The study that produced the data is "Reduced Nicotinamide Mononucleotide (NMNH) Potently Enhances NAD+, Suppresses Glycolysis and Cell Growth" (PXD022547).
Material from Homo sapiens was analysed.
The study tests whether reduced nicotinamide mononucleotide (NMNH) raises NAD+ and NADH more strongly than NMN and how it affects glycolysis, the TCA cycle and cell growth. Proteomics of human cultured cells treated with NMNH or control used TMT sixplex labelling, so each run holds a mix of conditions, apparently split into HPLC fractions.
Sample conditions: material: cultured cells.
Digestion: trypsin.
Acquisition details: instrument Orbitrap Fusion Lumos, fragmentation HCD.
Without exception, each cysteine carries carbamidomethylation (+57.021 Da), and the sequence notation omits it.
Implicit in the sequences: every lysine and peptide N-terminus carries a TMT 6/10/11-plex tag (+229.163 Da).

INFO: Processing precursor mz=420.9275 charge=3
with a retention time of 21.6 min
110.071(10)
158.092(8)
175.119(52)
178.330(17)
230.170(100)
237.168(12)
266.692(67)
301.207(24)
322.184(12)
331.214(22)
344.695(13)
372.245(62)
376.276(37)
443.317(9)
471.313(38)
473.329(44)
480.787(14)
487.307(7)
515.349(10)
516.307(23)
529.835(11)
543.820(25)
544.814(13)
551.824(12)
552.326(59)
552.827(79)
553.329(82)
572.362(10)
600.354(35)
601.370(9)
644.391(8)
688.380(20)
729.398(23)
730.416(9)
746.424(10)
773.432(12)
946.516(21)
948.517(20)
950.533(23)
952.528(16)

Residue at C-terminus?
Arginine (R)

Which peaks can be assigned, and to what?
175.119,y1 +R
266.692,y2²⁺ +K
331.214,y3²⁺ +E
480.787,y6²⁺ +AVE
301.207,b1 +A
372.245,b2 +A
471.313,b3 +V
600.354,b4 +E
729.398,b5 +E
158.092,y1-NH3
515.349,y2-NH3
644.391,y3-NH3
773.432,y4-NH3
443.317,a3
572.362,a4
230.170,cleaved tag

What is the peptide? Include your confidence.
AAVEEKR
Estimated confidence: confident